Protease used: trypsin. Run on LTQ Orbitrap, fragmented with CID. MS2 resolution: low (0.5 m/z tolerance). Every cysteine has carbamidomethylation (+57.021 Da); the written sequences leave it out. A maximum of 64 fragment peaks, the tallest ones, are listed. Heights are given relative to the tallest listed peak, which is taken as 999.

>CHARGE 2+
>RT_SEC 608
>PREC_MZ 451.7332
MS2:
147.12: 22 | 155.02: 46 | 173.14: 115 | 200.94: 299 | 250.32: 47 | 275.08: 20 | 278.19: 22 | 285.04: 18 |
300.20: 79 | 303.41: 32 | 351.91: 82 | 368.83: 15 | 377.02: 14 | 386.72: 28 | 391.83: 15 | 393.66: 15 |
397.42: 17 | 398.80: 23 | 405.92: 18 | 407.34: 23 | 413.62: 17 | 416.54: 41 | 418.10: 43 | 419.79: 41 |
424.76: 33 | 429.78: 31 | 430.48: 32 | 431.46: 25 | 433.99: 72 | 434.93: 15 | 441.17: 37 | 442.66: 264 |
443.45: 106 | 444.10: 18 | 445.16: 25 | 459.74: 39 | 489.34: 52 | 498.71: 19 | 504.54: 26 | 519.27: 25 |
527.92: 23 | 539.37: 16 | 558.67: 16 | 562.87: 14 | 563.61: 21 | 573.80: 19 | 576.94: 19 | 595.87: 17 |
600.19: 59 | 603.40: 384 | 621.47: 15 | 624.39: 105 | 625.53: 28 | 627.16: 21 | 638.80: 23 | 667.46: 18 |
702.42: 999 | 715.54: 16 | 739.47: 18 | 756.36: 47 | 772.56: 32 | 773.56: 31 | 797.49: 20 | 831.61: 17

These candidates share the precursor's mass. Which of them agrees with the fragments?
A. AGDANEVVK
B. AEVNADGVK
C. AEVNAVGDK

Answer: B

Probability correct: 0.99
Fragment matches:
y7 702.42
y6 603.40
b2 or y4-H2O++ 200.94
precursor-H2O++ 442.66
a2 173.14
y7++ 351.91
b3 300.20
b6 600.19
y5 489.34
b8 756.36
y3 303.41
y1 147.12